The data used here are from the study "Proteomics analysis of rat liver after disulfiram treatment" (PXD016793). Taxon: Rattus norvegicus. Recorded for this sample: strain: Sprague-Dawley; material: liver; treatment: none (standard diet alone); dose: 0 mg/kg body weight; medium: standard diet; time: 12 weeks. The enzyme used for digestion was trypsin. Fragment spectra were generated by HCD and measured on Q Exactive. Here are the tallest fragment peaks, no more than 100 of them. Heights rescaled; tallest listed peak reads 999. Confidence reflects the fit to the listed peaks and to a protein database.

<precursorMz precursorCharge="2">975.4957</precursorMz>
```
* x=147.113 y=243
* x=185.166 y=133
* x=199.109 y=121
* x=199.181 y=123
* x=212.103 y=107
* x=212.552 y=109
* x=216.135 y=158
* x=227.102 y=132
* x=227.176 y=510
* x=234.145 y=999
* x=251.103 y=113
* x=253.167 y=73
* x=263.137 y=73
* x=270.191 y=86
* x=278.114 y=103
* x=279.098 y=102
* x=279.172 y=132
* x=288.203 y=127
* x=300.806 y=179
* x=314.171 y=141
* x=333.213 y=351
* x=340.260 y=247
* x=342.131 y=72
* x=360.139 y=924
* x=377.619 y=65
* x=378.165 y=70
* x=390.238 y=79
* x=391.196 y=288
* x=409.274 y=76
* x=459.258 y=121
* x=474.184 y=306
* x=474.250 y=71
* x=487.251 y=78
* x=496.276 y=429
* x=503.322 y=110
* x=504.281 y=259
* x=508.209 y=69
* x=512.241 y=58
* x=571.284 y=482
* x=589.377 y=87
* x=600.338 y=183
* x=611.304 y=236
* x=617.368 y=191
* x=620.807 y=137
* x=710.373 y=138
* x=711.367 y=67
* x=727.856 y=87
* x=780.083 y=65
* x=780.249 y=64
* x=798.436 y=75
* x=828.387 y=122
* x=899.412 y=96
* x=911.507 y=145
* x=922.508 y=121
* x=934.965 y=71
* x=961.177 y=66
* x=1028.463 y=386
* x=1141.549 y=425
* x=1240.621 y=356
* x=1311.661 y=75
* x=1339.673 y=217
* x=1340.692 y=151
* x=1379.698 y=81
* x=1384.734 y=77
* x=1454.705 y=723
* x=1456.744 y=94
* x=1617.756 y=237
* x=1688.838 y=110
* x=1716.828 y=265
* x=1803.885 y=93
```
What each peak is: 234.15 y2; 1454.71 b13; 571.28 b5; 496.28 y4; 1141.55 b10; 1028.46 b9; 1240.62 b11; 333.21 y3; 1716.83 b15; 147.11 y1; 1617.76 b14; 611.30 y5; 1339.67 b12; 216.14 y2-18; 314.17 int. AEL; 710.37 y6; 620.81 b11^2; 828.39 b7; 922.51 y8; 251.10 int. DY-28; 1688.84 a15; 279.10 int. DY; 899.41 b8; 1803.89 b16; 727.86 b13^2; 270.19 b2; 1379.70 y12; 253.17 b2-17; 263.14 int. YV; 378.17 int. VDY
Match: LRGEDQEAELVVDYVSK [confident]
Mods: none; Molecular formula: C84H136N22O31; Mass error: +1.4 ppm; Backbone bonds with an ion: 12 of 16; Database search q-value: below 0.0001; Order not fixed by the main ion series: L1-R2, G3-D5, Q6-E7